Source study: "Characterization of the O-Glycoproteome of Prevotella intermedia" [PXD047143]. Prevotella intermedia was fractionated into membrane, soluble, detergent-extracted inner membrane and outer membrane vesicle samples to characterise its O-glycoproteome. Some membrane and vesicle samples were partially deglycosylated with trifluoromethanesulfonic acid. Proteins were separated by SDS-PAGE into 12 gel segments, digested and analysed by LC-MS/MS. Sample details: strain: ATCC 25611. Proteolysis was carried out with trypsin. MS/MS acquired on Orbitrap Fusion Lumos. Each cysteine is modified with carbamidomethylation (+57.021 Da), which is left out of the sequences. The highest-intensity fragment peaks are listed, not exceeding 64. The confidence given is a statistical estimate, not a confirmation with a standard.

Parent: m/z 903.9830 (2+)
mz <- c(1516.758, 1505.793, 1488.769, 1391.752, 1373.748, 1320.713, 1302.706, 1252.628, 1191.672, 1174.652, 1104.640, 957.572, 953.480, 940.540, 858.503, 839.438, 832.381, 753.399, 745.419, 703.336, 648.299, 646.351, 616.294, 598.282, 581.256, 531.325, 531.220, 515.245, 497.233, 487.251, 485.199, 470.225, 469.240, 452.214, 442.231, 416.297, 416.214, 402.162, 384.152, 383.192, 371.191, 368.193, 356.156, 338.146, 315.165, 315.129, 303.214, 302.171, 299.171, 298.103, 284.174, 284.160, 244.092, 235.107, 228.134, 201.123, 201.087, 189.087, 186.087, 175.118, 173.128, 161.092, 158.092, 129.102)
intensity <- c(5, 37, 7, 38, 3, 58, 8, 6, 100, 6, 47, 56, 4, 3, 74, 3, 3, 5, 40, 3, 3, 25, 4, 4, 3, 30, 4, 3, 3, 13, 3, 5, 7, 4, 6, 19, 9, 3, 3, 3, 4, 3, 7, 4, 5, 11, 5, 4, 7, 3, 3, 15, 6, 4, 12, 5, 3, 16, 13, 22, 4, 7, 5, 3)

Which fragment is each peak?
158.09: y1-NH3, 161.09: a2, 173.13: SI-CO internal, 175.12: y1, 186.09: NA internal, 189.09: b2, 201.09: AE internal, 201.12: SI internal, 228.13: IN internal, 235.11: SF internal, 284.16: b3-H2O, 299.17: INA internal, 302.17: b3, 303.21: y2, 315.13: NAE internal, 315.17: SIN internal, 402.16: NAES internal, 416.21: b4, 416.30: y3, 469.24: b5-H2O, 470.23: b5-NH3, 487.25: b5, 531.33: y4, 598.28: b6-H2O, 616.29: b6, 646.35: y5, 745.42: y6, 753.40: y13 2+, 832.38: b8-H2O, 858.50: y7, 940.54: y8-NH3, 957.57: y8, 1104.64: y9, 1174.65: y10-NH3, 1191.67: y10, 1302.71: y11-H2O, 1320.71: y11, 1373.75: y12-H2O, 1391.75: y12, 1488.77: y13-NH3, 1505.79: y13

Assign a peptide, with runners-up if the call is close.
TSINAESFVIVDDIKR (99%)

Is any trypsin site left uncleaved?
Missed cleavage count: 1; located after K15.

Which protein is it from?
Uncharacterized protein (CLI71_05685, A0A2A6EFU5), residues 145 to 160; it is shared, with other genes numbering 1.

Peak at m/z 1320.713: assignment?
The ion y11 gives the peak at m/z 1320.713; it corresponds to the last 11 residues (ESFVIVDDIKR), charge 1+.